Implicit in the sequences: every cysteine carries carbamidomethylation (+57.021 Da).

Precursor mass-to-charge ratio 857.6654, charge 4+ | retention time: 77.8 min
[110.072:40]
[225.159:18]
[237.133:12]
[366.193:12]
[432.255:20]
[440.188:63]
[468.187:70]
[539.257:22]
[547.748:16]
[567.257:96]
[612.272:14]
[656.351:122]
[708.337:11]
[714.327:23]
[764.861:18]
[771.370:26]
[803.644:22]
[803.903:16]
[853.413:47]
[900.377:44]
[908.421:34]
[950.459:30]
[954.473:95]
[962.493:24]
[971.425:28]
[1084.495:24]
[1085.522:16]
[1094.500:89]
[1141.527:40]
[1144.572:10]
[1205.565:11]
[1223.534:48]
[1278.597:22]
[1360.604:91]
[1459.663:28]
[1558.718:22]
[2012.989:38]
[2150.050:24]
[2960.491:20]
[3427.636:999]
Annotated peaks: 432.255 y(4), 656.351 y(6) +SH, 771.370 y(7) +D, 908.421 y(8) +H, 1094.500 y(10) +GE, 547.748 y(10)++, 1223.534 y(11) +E, 612.272 y(11)++, 1360.604 y(12) +H, 1459.663 y(13) +V, 1558.718 y(14) +V, 950.459 y(17)++ +QNV, 2012.989 y(18) +I, 2150.050 y(19) +H, 954.473 y(26)+++, 2960.491 y(27) +V, 803.644 y(29)++++ +NH, 468.187 b(4), 567.257 b(5) +V, 714.327 b(6) +F, 900.377 b(8) +AD, 971.425 b(9) +A, 1084.495 b(10) +I, 1141.527 b(11) +G, 1278.597 b(12) +H, 708.337 b(13)++ +H, 764.861 b(14)++ +I, 440.188 a(4), 539.257 a(5), 853.413 precursor-NH3++++, 3427.636 precursor, 237.133 internal-HV, 110.072 immonium H
Matches:
* SENHVFADAIGHHIQNVVVHEGEHDSHGSIR: firm
Calculated mass: 3426.6202 Da | Matched intensity: 96% | Bonds covered: 20 of 30 | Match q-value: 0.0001 | Source protein: AT4G23670 protein (At4g23670, Q9SUR0) | Protein positions: 26-56 | Observed mass: 3426.632 Da

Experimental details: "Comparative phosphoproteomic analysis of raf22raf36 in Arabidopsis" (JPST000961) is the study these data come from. Organism: Arabidopsis thaliana. Peptides were produced with trypsin as the protease. Spectra from TripleTOF 5600.